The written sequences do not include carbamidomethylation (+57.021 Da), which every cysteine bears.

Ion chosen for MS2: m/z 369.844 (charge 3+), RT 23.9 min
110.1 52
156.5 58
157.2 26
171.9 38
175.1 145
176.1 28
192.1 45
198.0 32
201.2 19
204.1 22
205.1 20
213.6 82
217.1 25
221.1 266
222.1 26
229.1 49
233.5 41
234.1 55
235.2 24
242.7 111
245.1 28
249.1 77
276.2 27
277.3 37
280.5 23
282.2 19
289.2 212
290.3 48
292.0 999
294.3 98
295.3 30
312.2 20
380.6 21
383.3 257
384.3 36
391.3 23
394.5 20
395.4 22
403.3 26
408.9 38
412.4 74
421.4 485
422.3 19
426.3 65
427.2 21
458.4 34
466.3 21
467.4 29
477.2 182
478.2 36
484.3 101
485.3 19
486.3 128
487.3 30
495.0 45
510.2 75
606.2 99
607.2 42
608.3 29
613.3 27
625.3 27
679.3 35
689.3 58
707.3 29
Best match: EHLDETAHR
Reliability: 99%
Lower-ranked matches: none found
Modifications: none
Chemical formula: C45H70N16O17
Calculated monoisotopic mass: 1106.5105 Da
Cleavages seen: 6 of 8
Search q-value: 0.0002
Neutral mass: 1106.510 Da
Order not fixed by the main ion series: E1-H2, L3-D4
Peaks accounted for:
110.1 52 imm. H
156.5 58 unknown
157.2 26 unknown
171.9 38 unknown
175.1 145 y1
176.1 28 unknown
192.1 45 unknown
198.0 32 unknown
201.2 19 unknown
204.1 22 unknown
205.1 20 unknown
213.6 82 unknown
217.1 25 unknown
221.1 266 unknown
222.1 26 unknown
229.1 49 unknown
233.5 41 unknown
234.1 55 unknown
235.2 24 unknown
242.7 111 y4++
245.1 28 unknown
249.1 77 unknown
276.2 27 unknown
277.3 37 unknown
280.5 23 unknown
282.2 19 unknown
289.2 212 unknown
290.3 48 unknown
292.0 999 unknown
294.3 98 y2-H2O
295.3 30 unknown
312.2 20 y2
380.6 21 unknown
383.3 257 y3
384.3 36 y3 M+1
391.3 23 unknown
394.5 20 unknown
395.4 22 unknown
403.3 26 unknown
408.9 38 unknown
412.4 74 unknown
421.4 485 y7++
422.3 19 unknown
426.3 65 unknown
427.2 21 unknown
458.4 34 unknown
466.3 21 unknown
467.4 29 unknown
477.2 182 b4-H2O
478.2 36 b4-H2O M+1
484.3 101 y4
485.3 19 y4 M+1
486.3 128 unknown
487.3 30 unknown
495.0 45 unknown
510.2 75 unknown
606.2 99 b5-H2O
607.2 42 b5-H2O M+1
608.3 29 unknown
613.3 27 y5
625.3 27 unknown
679.3 35 unknown
689.3 58 unknown
707.3 29 unknown

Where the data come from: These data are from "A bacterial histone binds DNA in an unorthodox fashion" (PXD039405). Protein digestion was performed with trypsin. Fragmentation: CID. Fragment m/z values are accurate only to about 0.5.